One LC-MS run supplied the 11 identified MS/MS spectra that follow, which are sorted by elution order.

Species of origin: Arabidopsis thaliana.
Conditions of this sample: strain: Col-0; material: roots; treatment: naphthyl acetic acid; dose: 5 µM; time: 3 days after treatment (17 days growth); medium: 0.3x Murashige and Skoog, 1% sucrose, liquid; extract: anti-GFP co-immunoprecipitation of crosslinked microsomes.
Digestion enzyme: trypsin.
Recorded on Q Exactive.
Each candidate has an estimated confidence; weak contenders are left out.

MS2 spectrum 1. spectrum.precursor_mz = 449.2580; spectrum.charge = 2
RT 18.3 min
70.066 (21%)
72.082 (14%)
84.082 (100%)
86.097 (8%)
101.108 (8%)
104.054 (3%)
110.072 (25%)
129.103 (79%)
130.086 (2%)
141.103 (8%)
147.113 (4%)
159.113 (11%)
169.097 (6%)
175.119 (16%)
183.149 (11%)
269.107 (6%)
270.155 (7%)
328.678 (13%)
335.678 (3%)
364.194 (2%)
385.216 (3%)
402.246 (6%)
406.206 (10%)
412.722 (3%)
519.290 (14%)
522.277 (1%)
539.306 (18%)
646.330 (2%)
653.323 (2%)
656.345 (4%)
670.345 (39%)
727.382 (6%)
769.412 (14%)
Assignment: KVMHNLR (prob. 0.99)
Monoisotopic mass: 896.5014 Da
Bond coverage: 5 of 6
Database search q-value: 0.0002
Order taken from the database: N5-L6
Assignments: V immonium at 72.082 | K-NH3 immonium at 84.082 | L/I immonium at 86.097 | a1 at 101.108 | M immonium at 104.054 | H immonium at 110.072 | y1 at 175.119 | y4²⁺ at 270.155 | y5²⁺ at 335.678 | y6²⁺ at 385.216 | y3 at 402.246 | y4-NH3 at 522.277 | y4 at 539.306 | y5-NH3 at 653.323 | y5 at 670.345 | y6 at 769.412

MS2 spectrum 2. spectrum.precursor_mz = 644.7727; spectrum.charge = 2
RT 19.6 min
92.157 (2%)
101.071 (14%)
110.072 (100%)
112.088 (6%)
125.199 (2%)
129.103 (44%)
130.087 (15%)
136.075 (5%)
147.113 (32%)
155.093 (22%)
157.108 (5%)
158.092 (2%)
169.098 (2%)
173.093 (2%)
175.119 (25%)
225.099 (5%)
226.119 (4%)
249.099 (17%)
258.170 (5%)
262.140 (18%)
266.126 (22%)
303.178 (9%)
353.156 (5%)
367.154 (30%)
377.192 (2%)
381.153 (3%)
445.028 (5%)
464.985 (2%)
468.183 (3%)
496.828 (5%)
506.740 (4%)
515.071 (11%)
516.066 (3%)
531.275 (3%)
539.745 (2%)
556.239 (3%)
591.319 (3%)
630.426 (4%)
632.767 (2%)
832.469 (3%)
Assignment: HQSHQDYMDK (prob. 0.98)
Monoisotopic mass: 1287.5302 Da
Bond coverage: 5 of 9
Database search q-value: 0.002
Order taken from the database: H1-Q2, H4-D6, Y7-M8
Assignments: Q immonium at 101.071 | H immonium at 110.072 | y1-H2O at 129.103 | y1-NH3 at 130.087 | Y immonium at 136.075 | y1 at 147.113 | internal-SH at 225.099 | b2-NH3 at 249.099 | y2 at 262.140 | b2 at 266.126 | b3 at 353.156 | b6²⁺ at 367.154 | internal-HQD at 381.153 | internal-SHQD at 468.183 | y4 at 556.239

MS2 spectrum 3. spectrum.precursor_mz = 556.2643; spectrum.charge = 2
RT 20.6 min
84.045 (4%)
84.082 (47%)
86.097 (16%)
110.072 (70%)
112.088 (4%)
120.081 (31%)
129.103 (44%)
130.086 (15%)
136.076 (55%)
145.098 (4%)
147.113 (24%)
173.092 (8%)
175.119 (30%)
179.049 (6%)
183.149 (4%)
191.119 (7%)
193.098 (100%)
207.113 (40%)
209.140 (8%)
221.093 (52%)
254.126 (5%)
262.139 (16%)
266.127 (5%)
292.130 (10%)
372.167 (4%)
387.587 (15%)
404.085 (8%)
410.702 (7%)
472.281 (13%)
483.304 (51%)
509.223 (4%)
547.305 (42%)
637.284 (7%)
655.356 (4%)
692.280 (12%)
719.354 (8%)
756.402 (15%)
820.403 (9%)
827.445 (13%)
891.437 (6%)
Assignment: GYATGDPM[+15.9949]KR (prob. 0.99)
Monoisotopic mass: 1110.5128 Da
Bond coverage: 5 of 9
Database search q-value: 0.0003
Order taken from the database: G1-Y2, G5-D6, P7-K9
Assignments: K-NH3 immonium at 84.082 | R-NH3 immonium at 112.088 | Y immonium at 136.076 | y1 at 175.119 | a2 at 193.098 | b2 at 221.093 | b3 at 292.130 | y7²⁺ at 410.702 | y4-CH4SO at 483.304 | y4 at 547.305 | y6-CH4SO at 655.356 | y6 at 719.354 | y7-CH4SO at 756.402 | y7 at 820.403 | y8-CH4SO at 827.445 | y8 at 891.437

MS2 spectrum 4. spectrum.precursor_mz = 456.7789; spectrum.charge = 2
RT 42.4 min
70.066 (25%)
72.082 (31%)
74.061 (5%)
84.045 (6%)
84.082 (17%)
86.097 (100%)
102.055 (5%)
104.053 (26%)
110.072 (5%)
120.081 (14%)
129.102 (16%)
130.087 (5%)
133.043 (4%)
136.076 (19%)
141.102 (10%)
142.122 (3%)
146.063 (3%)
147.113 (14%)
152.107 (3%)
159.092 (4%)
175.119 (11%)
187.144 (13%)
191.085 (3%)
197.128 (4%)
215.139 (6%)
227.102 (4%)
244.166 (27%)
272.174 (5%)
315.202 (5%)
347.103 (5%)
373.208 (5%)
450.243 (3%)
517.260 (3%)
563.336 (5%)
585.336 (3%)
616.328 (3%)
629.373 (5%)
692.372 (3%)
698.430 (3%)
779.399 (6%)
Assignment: LTLGNVAPK (prob. 0.99)
Monoisotopic mass: 911.5440 Da
Bond coverage: 5 of 8
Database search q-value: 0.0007
Order taken from the database: L1-T2, G4-V6
Assignments: P immonium at 70.066 | V immonium at 72.082 | T immonium at 74.061 | K-NH3 immonium at 84.082 | L/I immonium at 86.097 | y1-H2O at 129.102 | y1-NH3 at 130.087 | y1 at 147.113 | a2 at 187.144 | b2-H2O at 197.128 | b2 at 215.139 | y2 at 244.166 | y3 at 315.202 | y6 at 585.336

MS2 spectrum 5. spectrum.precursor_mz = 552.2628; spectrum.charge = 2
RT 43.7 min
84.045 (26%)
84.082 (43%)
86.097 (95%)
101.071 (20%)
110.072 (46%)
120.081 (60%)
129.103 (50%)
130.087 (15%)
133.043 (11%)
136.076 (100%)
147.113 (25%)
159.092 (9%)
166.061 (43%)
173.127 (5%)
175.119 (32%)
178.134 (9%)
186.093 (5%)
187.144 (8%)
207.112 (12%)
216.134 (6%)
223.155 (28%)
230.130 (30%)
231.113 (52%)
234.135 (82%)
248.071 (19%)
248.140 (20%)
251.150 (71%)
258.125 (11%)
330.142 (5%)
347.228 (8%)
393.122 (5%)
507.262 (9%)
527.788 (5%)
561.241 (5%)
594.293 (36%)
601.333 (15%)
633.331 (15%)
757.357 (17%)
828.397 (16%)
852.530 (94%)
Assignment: QFAYSC[+57.0215]ISK (prob. 0.99)
Monoisotopic mass: 1102.5117 Da
Bond coverage: 6 of 8
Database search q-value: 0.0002
From protein: ATP synthase protein MI25 (ATP4, Q04613)
Order taken from the database: Q1-F2, I7-S8
Assignments: Q-NH3 immonium at 84.045 | K-NH3 immonium at 84.082 | L/I immonium at 86.097 | a1 at 101.071 | F immonium at 120.081 | y1-H2O at 129.103 | y1-NH3 at 130.087 | C(cam) immonium at 133.043 | Y immonium at 136.076 | y1 at 147.113 | y2-H2O at 216.134 | a2 at 248.140 | b2-H2O at 258.125 | y3 at 347.228 | y4 at 507.262 | y5 at 594.293 | y6 at 757.357 | y7 at 828.397

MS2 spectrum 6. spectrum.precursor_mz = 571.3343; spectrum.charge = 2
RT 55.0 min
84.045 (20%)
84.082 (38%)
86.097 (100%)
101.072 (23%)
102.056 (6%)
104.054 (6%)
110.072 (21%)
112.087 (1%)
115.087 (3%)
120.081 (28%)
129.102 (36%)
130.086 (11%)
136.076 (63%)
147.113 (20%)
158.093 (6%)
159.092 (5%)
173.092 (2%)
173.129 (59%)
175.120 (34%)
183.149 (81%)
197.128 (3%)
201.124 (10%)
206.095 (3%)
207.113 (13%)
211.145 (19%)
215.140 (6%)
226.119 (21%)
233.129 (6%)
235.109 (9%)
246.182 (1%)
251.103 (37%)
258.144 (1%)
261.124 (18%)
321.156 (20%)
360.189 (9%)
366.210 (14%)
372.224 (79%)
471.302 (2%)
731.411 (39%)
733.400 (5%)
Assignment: TVPIPYVPQK (prob. 0.98)
Monoisotopic mass: 1140.6543 Da
Bond coverage: 4 of 9
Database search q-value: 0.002
Order taken from the database: T1-V2, P3-I4, P5-V7, P8-Q9
Assignments: Q-NH3 immonium at 84.045 | K-NH3 immonium at 84.082 | L/I immonium at 86.097 | Q immonium at 101.072 | y1-H2O at 129.102 | y1-NH3 at 130.086 | Y immonium at 136.076 | y1 at 147.113 | a2 at 173.129 | internal-PI-CO at 183.149 | internal-VP at 197.128 | b2 at 201.124 | internal-PI at 211.145 | internal-PQ at 226.119 | internal-PY-CO at 233.129 | y2-NH3 at 258.144 | internal-PY at 261.124 | y6²⁺ at 366.210 | y3 at 372.224 | y6 at 731.411

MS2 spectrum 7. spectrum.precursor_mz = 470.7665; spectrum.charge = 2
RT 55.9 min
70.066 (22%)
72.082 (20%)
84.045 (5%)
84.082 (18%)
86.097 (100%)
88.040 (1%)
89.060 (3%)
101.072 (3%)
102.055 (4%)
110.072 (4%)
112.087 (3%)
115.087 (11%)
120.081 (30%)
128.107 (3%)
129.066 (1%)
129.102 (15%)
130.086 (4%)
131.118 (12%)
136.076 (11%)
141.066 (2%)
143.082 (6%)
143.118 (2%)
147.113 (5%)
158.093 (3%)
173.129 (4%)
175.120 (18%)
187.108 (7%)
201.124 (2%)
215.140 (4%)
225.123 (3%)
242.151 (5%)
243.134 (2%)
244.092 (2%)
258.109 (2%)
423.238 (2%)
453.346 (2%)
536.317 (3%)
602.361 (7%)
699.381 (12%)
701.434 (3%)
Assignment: LQYLFTR (prob. 0.95)
Monoisotopic mass: 939.5178 Da
Bond coverage: 4 of 6
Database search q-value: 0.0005
Order taken from the database: L1-Q2, F5-T6
Assignments: Q-NH3 immonium at 84.045 | L/I immonium at 86.097 | Q immonium at 101.072 | R-NH3 immonium at 112.087 | F immonium at 120.081 | Y immonium at 136.076 | y1-NH3 at 158.093 | y1 at 175.120 | b2-NH3 at 225.123 | b2 at 242.151 | y3 at 423.238 | y4 at 536.317 | y5 at 699.381

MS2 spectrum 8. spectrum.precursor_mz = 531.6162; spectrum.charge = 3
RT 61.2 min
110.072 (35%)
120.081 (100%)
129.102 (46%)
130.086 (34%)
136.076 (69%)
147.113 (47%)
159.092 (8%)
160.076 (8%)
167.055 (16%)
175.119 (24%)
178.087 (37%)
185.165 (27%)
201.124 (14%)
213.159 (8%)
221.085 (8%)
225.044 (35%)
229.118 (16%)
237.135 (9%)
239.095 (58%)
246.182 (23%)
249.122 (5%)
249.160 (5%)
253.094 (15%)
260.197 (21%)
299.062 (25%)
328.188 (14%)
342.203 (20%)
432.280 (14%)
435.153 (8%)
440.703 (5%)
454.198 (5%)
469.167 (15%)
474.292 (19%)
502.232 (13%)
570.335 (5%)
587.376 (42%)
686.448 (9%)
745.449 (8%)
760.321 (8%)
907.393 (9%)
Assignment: YKHDTDFVLDIVK (prob. 0.99)
Monoisotopic mass: 1591.8246 Da
Bond coverage: 6 of 12
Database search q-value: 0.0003
Order taken from the database: Y1-D6, D10-I11
Assignments: H immonium at 110.072 | F immonium at 120.081 | y1-H2O at 129.102 | y1-NH3 at 130.086 | Y immonium at 136.076 | y1 at 147.113 | internal-VL-CO at 185.165 | internal-LD-CO at 201.124 | internal-VL at 213.159 | internal-LD at 229.118 | y2 at 246.182 | internal-HD at 253.094 | internal-VLD at 328.188 | internal-LDI at 342.203 | b7²⁺ at 454.198 | internal-HDTD at 469.167 | y4 at 474.292 | y5 at 587.376 | y6 at 686.448 | b6 at 760.321 | b7 at 907.393

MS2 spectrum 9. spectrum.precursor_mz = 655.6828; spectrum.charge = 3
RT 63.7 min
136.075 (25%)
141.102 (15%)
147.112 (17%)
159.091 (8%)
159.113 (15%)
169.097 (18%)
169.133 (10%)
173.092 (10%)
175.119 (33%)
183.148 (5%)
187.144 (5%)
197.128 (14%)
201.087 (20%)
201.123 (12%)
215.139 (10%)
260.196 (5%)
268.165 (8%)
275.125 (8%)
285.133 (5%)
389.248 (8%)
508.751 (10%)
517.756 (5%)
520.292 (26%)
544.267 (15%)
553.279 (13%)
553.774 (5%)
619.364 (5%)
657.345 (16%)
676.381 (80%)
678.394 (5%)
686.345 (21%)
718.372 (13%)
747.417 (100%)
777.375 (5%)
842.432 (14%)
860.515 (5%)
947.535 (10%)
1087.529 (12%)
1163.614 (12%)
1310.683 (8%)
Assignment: APVIHHFSESIAGVMTIR (prob. 0.99)
Monoisotopic mass: 1964.0302 Da
Bond coverage: 12 of 17
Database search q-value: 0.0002
Order taken from the database: A1-P2, I4-H6, S8-E9, T16-I17
Assignments: a2 at 141.102 | b2 at 169.097 | internal-PV-CO at 169.133 | y1 at 175.119 | internal-TI-CO at 187.144 | internal-PV at 197.128 | internal-SI at 201.123 | internal-TI at 215.139 | b3 at 268.165 | internal-HH at 275.125 | internal-HF at 285.133 | y3 at 389.248 | y4 at 520.292 | b10-H2O²⁺ at 544.267 | b10²⁺ at 553.279 | y5 at 619.364 | y6 at 676.381 | y7 at 747.417 | y8 at 860.515 | y9 at 947.535 | b10-H2O at 1087.529 | y11 at 1163.614 | y12 at 1310.683

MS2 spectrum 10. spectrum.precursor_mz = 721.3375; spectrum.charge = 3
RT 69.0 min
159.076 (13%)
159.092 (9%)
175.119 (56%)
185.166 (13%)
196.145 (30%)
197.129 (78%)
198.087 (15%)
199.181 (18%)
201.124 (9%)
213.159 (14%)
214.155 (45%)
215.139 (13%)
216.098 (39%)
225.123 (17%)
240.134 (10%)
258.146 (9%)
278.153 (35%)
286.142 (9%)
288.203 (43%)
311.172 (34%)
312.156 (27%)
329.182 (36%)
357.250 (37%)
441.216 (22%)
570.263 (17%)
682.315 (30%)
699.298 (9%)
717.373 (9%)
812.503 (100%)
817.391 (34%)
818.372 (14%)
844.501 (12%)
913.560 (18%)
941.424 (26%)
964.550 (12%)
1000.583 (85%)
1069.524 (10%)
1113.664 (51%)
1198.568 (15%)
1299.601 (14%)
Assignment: QLSAEGNYTEKELEEYMK (prob. 0.98)
Monoisotopic mass: 2160.9885 Da
Bond coverage: 9 of 17
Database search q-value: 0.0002
From protein: DNAJ heat shock N-terminal domain-containing protein (At1g21080, F4HWD5)
Order taken from the database: Q1-S3, A4-Y8, E12-L13, M17-K18
Assignments: a2 at 214.155 | b2-NH3 at 225.123 | y2 at 278.153 | b3-H2O at 311.172 | b3-NH3 at 312.156 | b3 at 329.182 | y3 at 441.216 | y4 at 570.263 | b7-H2O at 682.315 | y5 at 699.298 | y7 at 941.424 | y8 at 1069.524 | y9 at 1198.568 | y10 at 1299.601

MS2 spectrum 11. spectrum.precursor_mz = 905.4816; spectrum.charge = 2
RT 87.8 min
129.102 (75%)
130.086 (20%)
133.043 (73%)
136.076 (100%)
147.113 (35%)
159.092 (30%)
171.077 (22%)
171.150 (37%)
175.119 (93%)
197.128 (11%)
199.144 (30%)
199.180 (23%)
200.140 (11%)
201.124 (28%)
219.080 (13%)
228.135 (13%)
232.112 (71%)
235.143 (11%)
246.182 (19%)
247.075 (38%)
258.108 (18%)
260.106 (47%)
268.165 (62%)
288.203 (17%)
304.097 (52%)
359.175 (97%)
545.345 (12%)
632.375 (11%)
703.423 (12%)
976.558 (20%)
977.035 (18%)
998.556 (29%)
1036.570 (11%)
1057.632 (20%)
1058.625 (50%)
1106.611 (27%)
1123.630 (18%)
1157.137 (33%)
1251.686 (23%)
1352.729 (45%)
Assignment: VVC[+57.0215]VTGASGYIASWIVK (prob. 0.98)
Monoisotopic mass: 1808.9495 Da
Bond coverage: 11 of 16
Order taken from the database: G6-A7, G9-I11, W14-I15
Assignments: y1-H2O at 129.102 | y1-NH3 at 130.086 | C(cam) immonium at 133.043 | Y immonium at 136.076 | y1 at 147.113 | W immonium at 159.092 | a2 at 171.150 | b2 at 199.144 | y2 at 246.182 | b3 at 359.175 | y4 at 545.345 | y5 at 632.375 | y6 at 703.423 | y9 at 1036.570 | y10 at 1123.630 | y12 at 1251.686 | y13 at 1352.729